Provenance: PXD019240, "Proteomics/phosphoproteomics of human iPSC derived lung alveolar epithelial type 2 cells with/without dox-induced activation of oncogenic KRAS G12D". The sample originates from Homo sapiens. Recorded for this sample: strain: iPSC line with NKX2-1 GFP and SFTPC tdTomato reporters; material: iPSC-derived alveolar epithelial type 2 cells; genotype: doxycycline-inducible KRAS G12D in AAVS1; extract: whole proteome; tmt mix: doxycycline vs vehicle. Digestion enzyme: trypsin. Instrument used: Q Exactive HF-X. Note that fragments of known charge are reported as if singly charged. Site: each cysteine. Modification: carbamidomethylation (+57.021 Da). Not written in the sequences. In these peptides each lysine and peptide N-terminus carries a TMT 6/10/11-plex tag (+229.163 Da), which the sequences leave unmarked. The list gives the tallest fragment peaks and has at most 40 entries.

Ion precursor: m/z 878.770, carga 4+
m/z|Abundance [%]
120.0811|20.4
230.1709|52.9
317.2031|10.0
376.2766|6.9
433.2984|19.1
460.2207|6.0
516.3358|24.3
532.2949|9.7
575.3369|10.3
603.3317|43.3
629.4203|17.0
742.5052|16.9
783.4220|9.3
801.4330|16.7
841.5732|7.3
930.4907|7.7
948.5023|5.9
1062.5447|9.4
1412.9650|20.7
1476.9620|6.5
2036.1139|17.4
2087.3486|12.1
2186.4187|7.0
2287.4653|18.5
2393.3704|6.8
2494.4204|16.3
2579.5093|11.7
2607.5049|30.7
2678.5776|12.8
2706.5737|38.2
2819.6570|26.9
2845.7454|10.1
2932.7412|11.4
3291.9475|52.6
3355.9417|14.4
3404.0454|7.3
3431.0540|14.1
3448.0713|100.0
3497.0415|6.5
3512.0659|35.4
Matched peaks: [(376.2766, "y1"), (433.2984, "y2"), (1476.9620, "y9"), (317.2031, "b1"), (532.2949, "b4"), (603.3317, "b5"), (801.4330, "b7"), (948.5023, "b8"), (1062.5447, "b9"), (2036.1139, "b16"), (2393.3704, "b17"), (2494.4204, "b18"), (2607.5049, "b19"), (2706.5737, "b20"), (2819.6570, "b21"), (2932.7412, "b22"), (516.3358, "y3-CH4SO"), (629.4203, "y4-CH4SO"), (742.5052, "y5-CH4SO"), (841.5732, "y6-CH4SO"), (1412.9650, "y9-CH4SO"), (2087.3486, "y13-CH4SO"), (2186.4187, "y14-CH4SO"), (2287.4653, "y15-CH4SO"), (2845.7454, "y20-CH4SO"), (783.4220, "b7-H2O"), (930.4907, "b8-H2O"), (575.3369, "a5"), (2579.5093, "a19"), (2678.5776, "a20"), (3512.0659, "precursor"), (460.2207, "internal-PTFN"), (120.0811, "imm. F"), (230.1709, "intact tag")]
Best hit: STGGAPTFNVTVTKTDKTLVLLM[+15.9949]GK - very strong
Modifications: oxidation on M23
Calculated mass: 3511.0507 Da
Matched intensity: 75%
Backbone bonds with an ion: 15 of 24
Protein's organism: Homo sapiens
Stretches of unproven order: T2-G4, P6-T7, V10-D16